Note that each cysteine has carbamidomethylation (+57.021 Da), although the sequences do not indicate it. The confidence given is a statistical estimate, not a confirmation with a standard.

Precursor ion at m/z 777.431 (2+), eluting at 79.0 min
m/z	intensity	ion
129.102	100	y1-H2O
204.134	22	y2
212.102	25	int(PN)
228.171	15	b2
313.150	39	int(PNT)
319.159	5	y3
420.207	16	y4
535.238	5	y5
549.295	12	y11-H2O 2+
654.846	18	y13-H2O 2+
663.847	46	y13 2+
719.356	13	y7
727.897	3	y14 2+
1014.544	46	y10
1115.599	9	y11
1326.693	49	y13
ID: VKPNTPVVAIDTDGK
How sure: 99%
Modifications: none
Theoretical neutral mass: 1552.8461 Da
Backbone bonds with an ion: 9 of 14
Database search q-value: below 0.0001
Stretches of unproven order: P3-N4, P6-V8, A9-I10, G14-K15

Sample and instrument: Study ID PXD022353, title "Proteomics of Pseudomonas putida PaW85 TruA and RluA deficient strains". Biological source: Pseudomonas putida KT2440. Conditions of this sample: strain: PaW85 (KT2440 isogenic); material: whole cells; genotype: rluA deletion; medium: M9 glucose + casamino acids; time: mid-log phase. Digestion was done with trypsin. The mass spectrometer was LTQ Orbitrap XL.